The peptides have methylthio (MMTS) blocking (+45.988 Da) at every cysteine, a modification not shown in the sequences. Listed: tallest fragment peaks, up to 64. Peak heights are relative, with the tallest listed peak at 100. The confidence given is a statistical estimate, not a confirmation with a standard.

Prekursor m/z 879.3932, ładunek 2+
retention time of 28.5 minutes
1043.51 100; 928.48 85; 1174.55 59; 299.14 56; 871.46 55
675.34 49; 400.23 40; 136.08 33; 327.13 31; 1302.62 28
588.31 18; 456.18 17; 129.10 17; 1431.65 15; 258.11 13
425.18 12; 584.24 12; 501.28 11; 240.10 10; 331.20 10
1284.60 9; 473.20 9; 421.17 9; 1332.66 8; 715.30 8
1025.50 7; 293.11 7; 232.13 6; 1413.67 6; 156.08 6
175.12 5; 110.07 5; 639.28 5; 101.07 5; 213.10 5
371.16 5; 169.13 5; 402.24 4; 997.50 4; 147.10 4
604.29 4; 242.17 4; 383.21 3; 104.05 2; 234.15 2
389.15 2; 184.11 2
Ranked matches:
  YYEQMN[Deamidated]GPVSSTPAGR	high, 99%
PTMs: deamidation on N6
Chemical formula: C75H112N20O27S
Monoisotopic mass: 1756.7726 Da
Bond coverage: 11 of 15
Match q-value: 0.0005
Precursor neutral mass: 1756.772 Da
Stretches of unproven order: P8-V9, P13-G15
Explained peaks: y1 = 175.12, y4 = 400.23, y5 = 501.28, y6 = 588.31, y7 = 675.34, y9 = 871.46, y10 = 928.48, y11 = 1043.51, y12 = 1174.55, y13 = 1302.62, y14 = 1431.65, b2 = 327.13, b3 = 456.18, b4 = 584.24, y4-NH3 = 383.21, y11-H2O = 1025.50, y13-H2O = 1284.60, a2 = 299.14, int EQ-H2O = 240.10, int EQ = 258.11, int YE = 293.11, int EQM = 389.15, int YEQ = 421.17, Q immonium = 101.07, M immonium = 104.05, Y immonium = 136.08

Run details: The biological material was derived from Acipenser baerii. Peptides were generated by digestion with trypsin. Analysis was carried out on Orbitrap Exploris 480.